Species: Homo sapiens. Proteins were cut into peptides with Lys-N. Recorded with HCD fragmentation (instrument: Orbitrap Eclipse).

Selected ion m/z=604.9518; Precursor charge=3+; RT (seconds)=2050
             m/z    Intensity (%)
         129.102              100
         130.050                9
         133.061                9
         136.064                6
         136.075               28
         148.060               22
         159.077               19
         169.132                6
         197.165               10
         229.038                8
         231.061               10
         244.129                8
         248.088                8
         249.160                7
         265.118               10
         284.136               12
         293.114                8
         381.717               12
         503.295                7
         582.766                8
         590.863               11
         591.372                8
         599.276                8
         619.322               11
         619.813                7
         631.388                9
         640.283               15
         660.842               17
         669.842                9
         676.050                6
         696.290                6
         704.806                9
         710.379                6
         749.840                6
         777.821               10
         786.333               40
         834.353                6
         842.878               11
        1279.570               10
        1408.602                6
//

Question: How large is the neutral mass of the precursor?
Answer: Applying (m/z − 1.00728) × 3 yields 1811.834 Da.

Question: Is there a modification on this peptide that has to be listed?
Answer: No, nothing to report.

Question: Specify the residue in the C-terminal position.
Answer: Asparagine [N].

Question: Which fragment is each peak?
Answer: 133.061 = y1+ +N; 503.295 = y4+ +RTI; 631.388 = y5+ +K; 381.717 = y6++ +M; 582.766 = y10++; 1279.570 = y11+ +D; 640.283 = y11++; 1408.602 = y12+ +E; 704.806 = y12++; 786.333 = y13++ +Y; 842.878 = y14++ +I; 696.290 = y12-NH3++; 777.821 = y13-NH3++; 599.276 = prec-NH3+++; 136.075 = imm. Y

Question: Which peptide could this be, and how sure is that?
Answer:
#1 KIYEDGDDDMKRTIN, confident

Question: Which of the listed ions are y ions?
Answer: y1, y4, y5, y6, y10, y11, y12, y13 and y14.

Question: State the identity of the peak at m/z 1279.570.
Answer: The peak at m/z 1279.570 belongs to y11+, i.e. the last 11 residues (DGDDDMKRTIN), charge 1+.